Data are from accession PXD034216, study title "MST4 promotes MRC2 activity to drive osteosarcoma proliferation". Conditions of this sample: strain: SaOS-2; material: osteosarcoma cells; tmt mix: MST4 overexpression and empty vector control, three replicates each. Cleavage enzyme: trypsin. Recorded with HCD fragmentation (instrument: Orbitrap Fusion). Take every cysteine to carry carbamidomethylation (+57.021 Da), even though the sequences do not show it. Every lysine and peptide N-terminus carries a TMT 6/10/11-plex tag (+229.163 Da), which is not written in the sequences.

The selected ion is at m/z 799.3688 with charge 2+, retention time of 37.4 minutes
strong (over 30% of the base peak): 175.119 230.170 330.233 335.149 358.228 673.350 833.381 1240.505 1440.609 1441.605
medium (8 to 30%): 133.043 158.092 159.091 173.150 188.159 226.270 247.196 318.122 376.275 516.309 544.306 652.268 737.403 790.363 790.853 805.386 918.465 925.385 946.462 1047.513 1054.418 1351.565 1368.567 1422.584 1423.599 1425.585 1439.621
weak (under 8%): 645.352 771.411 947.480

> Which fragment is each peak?
175.119: y(1), 335.149: y(2), 652.268: y(5), 925.385: y(7), 1054.418: y(8), 1240.505: y(9), 358.228: b(1), 544.306: b(2), 673.350: b(3), 833.381: b(4), 946.462: b(5), 1047.513: b(6), 158.092: y(1)-NH3, 318.122: y(2)-NH3, 330.233: a(1), 516.309: a(2), 645.352: a(3), 805.386: a(4), 918.465: a(5), 790.363: parent-H2O^2, 790.853: parent-NH3^2, 133.043: immonium C(cam), 159.091: immonium W, 230.170: whole tag

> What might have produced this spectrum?
1) QWECLTSECR, 99%

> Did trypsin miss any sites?
The peptide contains none.

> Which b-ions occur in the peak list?
b1, b2, b3, b4, b5 and b6.

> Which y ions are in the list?
y1, y2, y5, y7, y8 and y9.